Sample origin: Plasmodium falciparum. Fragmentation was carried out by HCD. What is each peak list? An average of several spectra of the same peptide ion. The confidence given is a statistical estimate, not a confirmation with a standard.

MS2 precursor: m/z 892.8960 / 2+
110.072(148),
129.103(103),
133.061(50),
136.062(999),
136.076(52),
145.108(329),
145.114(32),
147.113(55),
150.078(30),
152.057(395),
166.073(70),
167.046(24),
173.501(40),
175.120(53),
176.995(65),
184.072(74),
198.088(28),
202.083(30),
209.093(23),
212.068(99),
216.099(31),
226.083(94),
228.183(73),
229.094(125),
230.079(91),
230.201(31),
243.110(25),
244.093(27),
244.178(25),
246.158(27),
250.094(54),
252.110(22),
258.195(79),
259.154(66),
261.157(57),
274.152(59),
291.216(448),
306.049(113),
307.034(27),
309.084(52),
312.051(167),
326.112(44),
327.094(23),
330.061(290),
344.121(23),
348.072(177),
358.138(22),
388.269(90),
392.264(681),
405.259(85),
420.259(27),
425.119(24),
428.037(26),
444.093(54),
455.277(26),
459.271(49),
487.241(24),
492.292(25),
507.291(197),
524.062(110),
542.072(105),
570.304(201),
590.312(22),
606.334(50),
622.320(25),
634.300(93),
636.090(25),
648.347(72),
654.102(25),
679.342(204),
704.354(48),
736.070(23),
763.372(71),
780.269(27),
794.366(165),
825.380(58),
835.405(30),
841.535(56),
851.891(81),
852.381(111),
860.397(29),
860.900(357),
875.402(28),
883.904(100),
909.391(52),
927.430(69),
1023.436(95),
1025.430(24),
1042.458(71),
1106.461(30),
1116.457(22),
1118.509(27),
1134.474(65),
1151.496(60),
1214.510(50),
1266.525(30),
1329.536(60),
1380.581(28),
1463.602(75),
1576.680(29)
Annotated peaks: y2+ = 392.264 | y1+ = 291.216 | parent-CH4SO++ = 860.900 | tag ion = 145.108 | y5+ = 679.342 | b4-CH4SO+ = 570.304 | y3+ = 507.291 | y6+ = 794.366 | parent-H2O++ = 883.904 | y8+ = 1023.436 | b4+ = 634.300 | b1+ = 258.195 | y12-CH4SO+ = 1463.602 | b8-CH4SO+ = 1042.458 | b7-CH4SO+ = 927.430 | y9-NH3+ = 1134.474 | b11-CH4SO+ = 1329.536 | y9+ = 1151.496 | y7+ = 909.391 | b10-CH4SO+ = 1214.510 | a1+ = 230.201 | b8+ = 1106.461 | y10+ = 1266.525 | y11+ = 1380.581 | b3-CH4SO+ = 455.277 | y4+ = 622.320 | internal NDQ = 358.138
Candidate: (itraq4)-LM(ox)NDQNDDGDDTK(itraq4) (prob. 99%)
Modified residues: an iTRAQ 4-plex tag on the N-terminus, oxidation on M2 and an iTRAQ 4-plex tag on K13 | Theoretical neutral mass: 1783.7774 Da | Intensity explained: 40% | Residues the ladder does not order: none